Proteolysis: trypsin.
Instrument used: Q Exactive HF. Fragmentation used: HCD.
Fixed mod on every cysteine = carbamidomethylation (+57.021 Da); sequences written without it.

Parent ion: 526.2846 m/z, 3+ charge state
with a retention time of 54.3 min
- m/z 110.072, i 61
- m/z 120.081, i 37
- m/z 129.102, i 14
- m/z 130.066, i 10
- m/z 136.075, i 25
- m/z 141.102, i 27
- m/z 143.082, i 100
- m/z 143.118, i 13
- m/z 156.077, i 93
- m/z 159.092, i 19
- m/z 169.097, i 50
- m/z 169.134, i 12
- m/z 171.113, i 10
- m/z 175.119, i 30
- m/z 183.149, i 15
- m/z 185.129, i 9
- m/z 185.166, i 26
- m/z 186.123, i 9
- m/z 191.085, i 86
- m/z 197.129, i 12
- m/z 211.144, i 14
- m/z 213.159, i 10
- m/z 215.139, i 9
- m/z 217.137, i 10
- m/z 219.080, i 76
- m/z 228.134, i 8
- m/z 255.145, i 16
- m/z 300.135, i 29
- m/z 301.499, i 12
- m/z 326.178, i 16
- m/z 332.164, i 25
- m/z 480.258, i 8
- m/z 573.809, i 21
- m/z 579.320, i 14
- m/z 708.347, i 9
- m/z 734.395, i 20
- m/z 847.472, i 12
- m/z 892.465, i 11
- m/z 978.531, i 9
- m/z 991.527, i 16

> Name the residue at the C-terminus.
Histidine, H.

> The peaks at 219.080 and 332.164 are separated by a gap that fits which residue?
They sit 113.084 apart, and that matches leucine or isoleucine (L/I) (residue mass 113.084).

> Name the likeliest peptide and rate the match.
SMIVPAMLGHTIAVH, probability 99%

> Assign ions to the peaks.
m/z 110.072: imm(H)
m/z 141.102: int PA-CO
m/z 143.118: int LG-CO
m/z 156.077: y1
m/z 169.097: int PA
m/z 169.134: int VP-CO
m/z 171.113: int LG
m/z 185.129: int IA
m/z 185.166: int IV-CO
m/z 191.085: a2
m/z 197.129: int VP
m/z 213.159: int IV
m/z 215.139: int TI
m/z 219.080: b2
m/z 255.145: y2
m/z 300.135: int PAM
m/z 326.178: y3
m/z 332.164: b3
m/z 573.809: y11^2
m/z 734.395: y7
m/z 847.472: y8

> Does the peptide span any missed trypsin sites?
No.

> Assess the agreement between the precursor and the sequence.
The calculated m/z comes out at 526.2828, for an error of +3.4 ppm.